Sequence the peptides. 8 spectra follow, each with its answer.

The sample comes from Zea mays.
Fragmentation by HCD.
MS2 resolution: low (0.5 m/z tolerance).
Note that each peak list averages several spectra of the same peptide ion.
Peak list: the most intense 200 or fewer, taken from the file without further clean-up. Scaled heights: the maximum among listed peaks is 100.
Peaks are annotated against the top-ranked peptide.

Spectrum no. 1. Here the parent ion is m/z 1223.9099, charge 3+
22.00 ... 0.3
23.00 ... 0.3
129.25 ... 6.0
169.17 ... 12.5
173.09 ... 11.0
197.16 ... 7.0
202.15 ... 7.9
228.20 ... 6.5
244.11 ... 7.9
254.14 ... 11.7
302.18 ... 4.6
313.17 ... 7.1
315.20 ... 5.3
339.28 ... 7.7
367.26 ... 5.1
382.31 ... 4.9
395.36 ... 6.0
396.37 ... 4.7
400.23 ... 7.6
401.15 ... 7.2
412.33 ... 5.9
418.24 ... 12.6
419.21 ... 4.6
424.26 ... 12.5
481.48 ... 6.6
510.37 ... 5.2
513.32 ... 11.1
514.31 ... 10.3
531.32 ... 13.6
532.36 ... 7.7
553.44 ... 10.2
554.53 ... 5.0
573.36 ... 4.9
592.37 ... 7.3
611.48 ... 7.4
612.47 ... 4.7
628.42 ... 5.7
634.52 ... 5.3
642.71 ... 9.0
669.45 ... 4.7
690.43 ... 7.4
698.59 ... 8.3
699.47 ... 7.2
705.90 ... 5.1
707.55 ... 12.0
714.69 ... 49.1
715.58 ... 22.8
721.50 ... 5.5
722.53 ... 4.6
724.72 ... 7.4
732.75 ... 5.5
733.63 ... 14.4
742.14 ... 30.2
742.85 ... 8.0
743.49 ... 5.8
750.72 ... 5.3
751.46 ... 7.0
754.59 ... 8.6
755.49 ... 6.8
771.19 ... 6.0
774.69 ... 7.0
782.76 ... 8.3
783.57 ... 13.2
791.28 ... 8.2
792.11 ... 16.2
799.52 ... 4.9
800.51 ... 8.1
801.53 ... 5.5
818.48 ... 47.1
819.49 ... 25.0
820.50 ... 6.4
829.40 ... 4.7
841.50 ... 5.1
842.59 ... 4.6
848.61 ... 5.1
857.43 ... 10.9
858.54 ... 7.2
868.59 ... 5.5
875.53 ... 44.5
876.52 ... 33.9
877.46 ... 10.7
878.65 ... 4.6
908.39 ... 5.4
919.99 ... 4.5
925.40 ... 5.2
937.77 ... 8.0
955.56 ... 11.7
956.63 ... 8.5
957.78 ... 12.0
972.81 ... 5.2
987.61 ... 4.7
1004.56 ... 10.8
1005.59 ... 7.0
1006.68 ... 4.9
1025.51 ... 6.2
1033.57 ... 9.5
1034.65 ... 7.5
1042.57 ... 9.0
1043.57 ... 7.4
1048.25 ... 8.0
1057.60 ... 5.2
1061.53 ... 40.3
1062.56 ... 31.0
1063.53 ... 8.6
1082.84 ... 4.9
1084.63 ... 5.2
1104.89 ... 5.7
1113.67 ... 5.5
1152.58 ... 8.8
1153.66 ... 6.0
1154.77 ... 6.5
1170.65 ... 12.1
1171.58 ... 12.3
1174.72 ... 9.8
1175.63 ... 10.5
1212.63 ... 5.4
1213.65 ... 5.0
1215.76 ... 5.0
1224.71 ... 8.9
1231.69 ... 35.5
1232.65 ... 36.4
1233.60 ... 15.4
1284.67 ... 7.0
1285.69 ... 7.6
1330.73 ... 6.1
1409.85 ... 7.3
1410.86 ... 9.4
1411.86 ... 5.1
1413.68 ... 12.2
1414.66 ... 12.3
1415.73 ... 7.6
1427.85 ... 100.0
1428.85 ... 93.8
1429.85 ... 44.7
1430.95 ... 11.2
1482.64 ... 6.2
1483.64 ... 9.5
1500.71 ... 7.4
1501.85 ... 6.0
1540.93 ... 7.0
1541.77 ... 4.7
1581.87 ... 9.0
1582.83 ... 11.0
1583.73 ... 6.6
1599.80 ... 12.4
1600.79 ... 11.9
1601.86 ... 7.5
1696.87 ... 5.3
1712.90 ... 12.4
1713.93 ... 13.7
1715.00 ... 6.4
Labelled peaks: 1427.85 -> y(14) | 1428.85 -> y(14) isotope | 714.69 -> y(14) 2+ | 818.48 -> y(7) | 875.53 -> y(8) | 1061.53 -> y(10) | 1231.69 -> y(12) | 1062.56 -> y(10) isotope | 819.49 -> y(7) isotope | 1713.93 -> b(16) isotope | 531.32 -> y(10) 2+ | 1599.80 -> b(15) | 1712.90 -> b(16) | 1413.68 -> b(13) | 1170.65 -> b(11) or b(22) 2+ | 707.55 -> b(13) 2+ | 957.78 -> b(18) 2+ | 1600.79 -> b(15) isotope | 955.56 -> b(9) | 1582.83 -> b(15)-NH3 | 1004.56 -> y(9) | 1174.72 -> y(11) | 1483.64 -> b(14)-NH3 | 1410.86 -> y(14)-NH3 | 1042.57 -> b(10) | 1581.87 -> b(15)-H2O | 1152.58 -> b(11)-H2O | 956.63 -> b(9) isotope | 800.51 -> y(7)-H2O or b(15) 2+ | 1500.71 -> b(14) | 1409.85 -> y(14)-H2O | 1540.93 -> y(15) | 1284.67 -> b(12) | 1005.59 -> y(9) isotope | 1583.73 -> b(15)-NH3 isotope | 1025.51 -> b(10)-NH3 | 1330.73 -> y(13) | 395.36 -> y(3) | 1501.85 -> b(14) isotope | 721.50 -> y(6) | 510.37 -> y(4) | 841.50 -> b(8) | 1411.86 -> y(14)-NH3 isotope | 1541.77 -> y(15) isotope | 302.18 -> b(3)
Candidate sequences:
  SLTAEHDSNSQNESVINSTDIPVGLGEGPPNDFTK	0.99

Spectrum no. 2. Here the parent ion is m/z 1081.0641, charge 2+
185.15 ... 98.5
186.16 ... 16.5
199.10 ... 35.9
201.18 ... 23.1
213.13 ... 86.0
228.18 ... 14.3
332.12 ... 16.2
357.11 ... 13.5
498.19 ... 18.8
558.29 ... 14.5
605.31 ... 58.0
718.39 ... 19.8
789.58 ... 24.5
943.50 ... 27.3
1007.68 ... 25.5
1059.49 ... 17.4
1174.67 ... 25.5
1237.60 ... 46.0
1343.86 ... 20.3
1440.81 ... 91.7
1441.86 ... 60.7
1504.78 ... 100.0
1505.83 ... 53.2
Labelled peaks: 1504.78 -> y(14) | 185.15 -> a(2) | 213.13 -> b(2) | 605.31 -> y(5) | 1505.83 -> y(14) isotope | 1237.60 -> y(11) | 1007.68 -> y(9) | 789.58 -> y(7) | 718.39 -> y(6)
Candidate sequences:
  VIIDTDPGIDDAM(+15.99)AIFVALR	0.90

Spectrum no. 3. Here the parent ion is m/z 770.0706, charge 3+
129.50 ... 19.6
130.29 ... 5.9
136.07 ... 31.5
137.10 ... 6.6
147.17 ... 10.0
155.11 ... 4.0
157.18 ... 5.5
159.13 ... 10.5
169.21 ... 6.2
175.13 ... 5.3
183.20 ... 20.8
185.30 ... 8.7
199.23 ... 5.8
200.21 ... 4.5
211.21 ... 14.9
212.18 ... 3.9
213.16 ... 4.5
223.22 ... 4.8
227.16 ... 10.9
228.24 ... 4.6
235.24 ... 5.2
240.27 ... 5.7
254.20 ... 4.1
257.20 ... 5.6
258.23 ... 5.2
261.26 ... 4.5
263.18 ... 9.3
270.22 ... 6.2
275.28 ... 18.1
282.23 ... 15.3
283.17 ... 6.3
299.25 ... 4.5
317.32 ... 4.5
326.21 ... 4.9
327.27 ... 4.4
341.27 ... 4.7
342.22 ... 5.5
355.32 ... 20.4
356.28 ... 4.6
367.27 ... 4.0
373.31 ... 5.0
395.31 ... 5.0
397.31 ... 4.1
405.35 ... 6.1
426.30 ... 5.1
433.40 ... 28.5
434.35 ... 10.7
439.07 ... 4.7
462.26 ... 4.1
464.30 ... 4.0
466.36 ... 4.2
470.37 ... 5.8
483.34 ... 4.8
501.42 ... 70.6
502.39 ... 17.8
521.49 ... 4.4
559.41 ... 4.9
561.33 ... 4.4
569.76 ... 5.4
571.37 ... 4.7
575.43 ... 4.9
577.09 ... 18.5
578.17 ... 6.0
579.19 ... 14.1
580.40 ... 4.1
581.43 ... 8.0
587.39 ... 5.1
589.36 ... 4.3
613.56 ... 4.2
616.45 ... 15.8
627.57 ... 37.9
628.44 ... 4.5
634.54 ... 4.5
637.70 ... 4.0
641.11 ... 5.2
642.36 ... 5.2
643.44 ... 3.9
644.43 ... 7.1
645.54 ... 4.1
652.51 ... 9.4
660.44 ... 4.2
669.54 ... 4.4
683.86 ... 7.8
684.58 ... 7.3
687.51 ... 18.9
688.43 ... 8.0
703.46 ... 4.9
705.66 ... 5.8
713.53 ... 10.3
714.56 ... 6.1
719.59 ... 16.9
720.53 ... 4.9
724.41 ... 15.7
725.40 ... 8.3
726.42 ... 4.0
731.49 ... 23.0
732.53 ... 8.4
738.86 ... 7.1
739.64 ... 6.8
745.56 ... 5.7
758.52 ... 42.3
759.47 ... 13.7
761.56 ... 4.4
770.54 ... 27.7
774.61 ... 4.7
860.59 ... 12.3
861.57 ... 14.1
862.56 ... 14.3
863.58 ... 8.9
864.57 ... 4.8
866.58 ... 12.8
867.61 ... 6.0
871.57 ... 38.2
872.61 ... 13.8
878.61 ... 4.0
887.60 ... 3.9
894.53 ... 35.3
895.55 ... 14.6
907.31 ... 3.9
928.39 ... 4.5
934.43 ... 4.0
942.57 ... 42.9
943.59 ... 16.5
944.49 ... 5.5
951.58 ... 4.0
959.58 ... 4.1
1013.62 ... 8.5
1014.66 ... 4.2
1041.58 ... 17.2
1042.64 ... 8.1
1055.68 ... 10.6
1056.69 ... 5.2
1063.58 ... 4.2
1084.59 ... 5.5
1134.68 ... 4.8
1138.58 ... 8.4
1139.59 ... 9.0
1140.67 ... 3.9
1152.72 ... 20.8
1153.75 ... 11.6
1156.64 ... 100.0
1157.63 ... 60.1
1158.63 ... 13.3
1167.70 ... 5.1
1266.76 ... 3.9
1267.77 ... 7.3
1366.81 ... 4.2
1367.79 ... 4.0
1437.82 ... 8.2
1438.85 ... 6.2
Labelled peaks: 1156.64 -> b(10) | 501.42 -> y(4) | 1157.63 -> b(10) isotope | 942.57 -> y(9) | 758.52 -> y(7) | 871.57 -> y(8) | 627.57 -> b(11) 2+ | 894.53 -> b(8) | 136.07 -> Imm-Y | 433.40 -> b(3) | 731.49 -> b(7) | 1152.72 -> y(11) | 687.51 -> y(6) | 577.09 -> y(11) 2+ | 275.28 -> y(2) | 502.39 -> y(4) isotope | 1041.58 -> b(9) | 719.59 -> b(13) 2+ | 943.59 -> y(9) isotope | 616.45 -> y(5) | 895.55 -> b(8) isotope | 861.57 -> y(16) 2+ | 579.19 -> b(10) 2+ | 872.61 -> y(8) isotope | 759.47 -> y(7) isotope | 866.58 -> a(8) | 1153.75 -> y(11) isotope | 434.35 -> b(3) isotope | 1055.68 -> y(10) | 713.53 -> b(7)-H2O | 147.17 -> y(1) | 1139.59 -> b(10)-NH3 | 1013.62 -> a(9) | 1138.58 -> b(10)-H2O | 732.53 -> b(7) isotope | 1437.82 -> b(13) | 1042.64 -> b(9) isotope | 688.43 -> y(6) isotope | 1267.77 -> y(12) | 644.43 -> b(6) | 270.22 -> b(2) | 1438.85 -> b(13) isotope | 405.35 -> a(3) | 714.56 -> b(7)-H2O isotope | 1056.69 -> y(10) isotope | 587.39 -> b(5) | 483.34 -> y(4)-H2O | 634.54 -> y(12) 2+ | 1366.81 -> b(12) | 1367.79 -> b(12) isotope | 1140.67 -> b(10)-NH3 isotope
Candidate sequences:
  RLYPGGSYFDPLALAADPEKK	0.99

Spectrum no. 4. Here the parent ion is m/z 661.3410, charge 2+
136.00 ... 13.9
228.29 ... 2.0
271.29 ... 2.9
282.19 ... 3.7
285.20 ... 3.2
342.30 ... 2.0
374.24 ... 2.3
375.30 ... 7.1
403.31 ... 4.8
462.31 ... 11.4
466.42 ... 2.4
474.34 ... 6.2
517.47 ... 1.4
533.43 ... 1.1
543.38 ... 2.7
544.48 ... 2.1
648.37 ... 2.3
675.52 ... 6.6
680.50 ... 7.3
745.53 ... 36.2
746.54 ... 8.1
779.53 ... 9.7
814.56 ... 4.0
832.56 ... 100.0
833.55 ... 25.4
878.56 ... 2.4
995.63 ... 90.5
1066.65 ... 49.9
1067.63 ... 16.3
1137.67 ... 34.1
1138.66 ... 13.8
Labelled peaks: 832.56 -> y(8) | 995.63 -> y(9) | 1066.65 -> y(10) | 745.53 -> y(7) | 1137.67 -> y(11) | 833.55 -> y(8) isotope | 1067.63 -> y(10) isotope | 136.00 -> Imm-Y | 1138.66 -> y(11) isotope | 462.31 -> a(5) | 746.54 -> y(7) isotope | 474.34 -> y(4) | 814.56 -> y(8)-H2O | 271.29 -> y(2)-NH3 | 543.38 -> y(5)-H2O | 648.37 -> b(7) | 342.30 -> y(3)-NH3 | 228.29 -> a(3)
Candidate sequences:
  SPAAYSALSDALR	0.99

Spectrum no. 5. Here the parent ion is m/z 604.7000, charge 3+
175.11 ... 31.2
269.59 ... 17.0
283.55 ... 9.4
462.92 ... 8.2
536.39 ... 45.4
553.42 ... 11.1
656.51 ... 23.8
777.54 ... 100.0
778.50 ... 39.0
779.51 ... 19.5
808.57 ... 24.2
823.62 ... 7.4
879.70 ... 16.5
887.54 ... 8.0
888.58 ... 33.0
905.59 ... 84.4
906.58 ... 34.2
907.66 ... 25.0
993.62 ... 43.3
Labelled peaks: 777.54 -> y(6) | 905.59 -> y(7) | 536.39 -> y(4) | 778.50 -> y(6) isotope | 906.58 -> y(7) isotope | 888.58 -> y(7)-NH3 | 175.11 -> y(1) | 283.55 -> b(5) 2+ | 887.54 -> y(7)-H2O
Candidate sequences:
  RKPLAEVLQLQTIFR	0.90

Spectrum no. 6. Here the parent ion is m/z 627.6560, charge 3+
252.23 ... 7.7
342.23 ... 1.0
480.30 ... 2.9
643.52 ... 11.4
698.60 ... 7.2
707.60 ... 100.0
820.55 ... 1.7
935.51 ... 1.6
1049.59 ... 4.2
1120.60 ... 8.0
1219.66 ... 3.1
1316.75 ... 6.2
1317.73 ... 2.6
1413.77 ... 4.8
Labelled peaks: 707.60 -> y(12) 2+ | 1120.60 -> y(9) | 698.60 -> y(12)-H2O 2+ | 1316.75 -> y(11) | 1413.77 -> y(12) | 1049.59 -> y(8) | 1219.66 -> y(10) | 1317.73 -> y(11) isotope
Candidate sequences:
  VPATVPPVADDC(+57.02)DQLRK	0.90

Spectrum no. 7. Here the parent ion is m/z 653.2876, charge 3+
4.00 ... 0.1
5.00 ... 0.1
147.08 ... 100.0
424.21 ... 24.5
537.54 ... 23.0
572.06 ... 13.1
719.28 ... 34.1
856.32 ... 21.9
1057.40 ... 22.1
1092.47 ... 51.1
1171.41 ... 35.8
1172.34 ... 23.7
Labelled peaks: 147.08 -> y(1) | 1171.41 -> y(10) | 719.28 -> y(6) | 1172.34 -> y(10) isotope | 1057.40 -> y(9) | 856.32 -> y(7)
Candidate sequences:
  SSNADALQNSNHAEQEDK	0.90

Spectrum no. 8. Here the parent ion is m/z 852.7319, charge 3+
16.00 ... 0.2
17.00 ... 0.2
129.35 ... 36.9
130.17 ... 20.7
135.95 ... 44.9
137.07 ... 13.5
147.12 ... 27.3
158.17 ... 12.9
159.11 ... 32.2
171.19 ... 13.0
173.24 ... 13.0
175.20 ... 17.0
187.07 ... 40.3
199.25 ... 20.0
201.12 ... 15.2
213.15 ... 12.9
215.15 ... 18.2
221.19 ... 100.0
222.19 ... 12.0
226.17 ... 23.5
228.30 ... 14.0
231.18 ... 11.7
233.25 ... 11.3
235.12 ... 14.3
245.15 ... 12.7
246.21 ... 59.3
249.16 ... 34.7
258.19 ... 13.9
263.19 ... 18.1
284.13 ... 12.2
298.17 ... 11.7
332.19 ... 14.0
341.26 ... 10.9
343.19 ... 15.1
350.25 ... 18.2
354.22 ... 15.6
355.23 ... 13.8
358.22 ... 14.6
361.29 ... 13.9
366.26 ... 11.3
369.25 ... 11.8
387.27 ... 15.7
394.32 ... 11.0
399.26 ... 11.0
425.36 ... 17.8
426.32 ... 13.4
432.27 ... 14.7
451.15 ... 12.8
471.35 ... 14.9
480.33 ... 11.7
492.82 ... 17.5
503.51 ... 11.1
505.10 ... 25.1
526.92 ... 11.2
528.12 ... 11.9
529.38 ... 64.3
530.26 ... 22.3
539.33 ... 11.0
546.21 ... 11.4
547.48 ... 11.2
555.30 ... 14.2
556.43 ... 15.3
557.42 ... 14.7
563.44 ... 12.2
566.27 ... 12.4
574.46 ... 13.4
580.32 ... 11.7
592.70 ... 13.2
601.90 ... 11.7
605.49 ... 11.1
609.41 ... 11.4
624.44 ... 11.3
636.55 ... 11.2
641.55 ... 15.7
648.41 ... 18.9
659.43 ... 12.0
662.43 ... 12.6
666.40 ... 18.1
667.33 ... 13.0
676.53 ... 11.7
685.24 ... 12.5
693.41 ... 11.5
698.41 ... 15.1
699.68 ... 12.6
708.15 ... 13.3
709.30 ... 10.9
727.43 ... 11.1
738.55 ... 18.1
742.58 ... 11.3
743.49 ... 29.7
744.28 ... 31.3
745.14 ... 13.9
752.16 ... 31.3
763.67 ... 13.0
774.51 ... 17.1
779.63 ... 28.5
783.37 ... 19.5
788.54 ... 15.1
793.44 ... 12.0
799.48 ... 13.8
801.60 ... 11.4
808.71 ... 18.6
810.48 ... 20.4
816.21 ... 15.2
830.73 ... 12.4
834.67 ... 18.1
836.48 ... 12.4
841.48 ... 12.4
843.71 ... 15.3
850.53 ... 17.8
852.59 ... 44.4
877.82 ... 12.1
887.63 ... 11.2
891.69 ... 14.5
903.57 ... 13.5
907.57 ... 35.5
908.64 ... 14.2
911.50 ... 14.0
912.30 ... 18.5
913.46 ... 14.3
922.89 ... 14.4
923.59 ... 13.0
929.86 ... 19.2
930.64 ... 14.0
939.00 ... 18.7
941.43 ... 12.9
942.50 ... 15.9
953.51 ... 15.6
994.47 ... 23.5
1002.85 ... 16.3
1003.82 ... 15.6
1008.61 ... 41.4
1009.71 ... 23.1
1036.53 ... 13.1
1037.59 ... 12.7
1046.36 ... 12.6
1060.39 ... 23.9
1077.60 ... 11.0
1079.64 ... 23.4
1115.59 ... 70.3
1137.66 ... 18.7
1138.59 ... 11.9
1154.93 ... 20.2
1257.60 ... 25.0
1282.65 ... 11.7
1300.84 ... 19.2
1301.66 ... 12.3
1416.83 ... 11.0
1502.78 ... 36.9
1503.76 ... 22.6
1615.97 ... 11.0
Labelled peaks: 221.19 -> a(2) | 529.38 -> y(5) | 246.21 -> y(2) | 135.95 -> Imm-Y | 1008.61 -> y(10) | 1502.78 -> y(14) | 907.57 -> y(9) | 249.16 -> b(2) | 752.16 -> y(14) 2+ | 779.63 -> y(7) | 147.12 -> y(1) | 1009.71 -> y(10) isotope | 1503.76 -> y(14) isotope | 530.26 -> y(5) isotope | 648.41 -> y(6)-H2O | 1137.66 -> y(11) | 808.71 -> y(15) 2+ | 350.25 -> b(3) | 666.40 -> y(6) | 850.53 -> y(8) | 432.27 -> y(4) | 908.64 -> y(9) isotope | 332.19 -> b(3)-H2O | 361.29 -> y(3) | 1036.53 -> b(9)-H2O | 941.43 -> b(8) | 566.27 -> b(5)-H2O | 1138.59 -> y(11) isotope | 231.18 -> b(2)-H2O
Candidate sequences:
  TFTSM(+15.99)DELISDYETGALHPADVK	0.99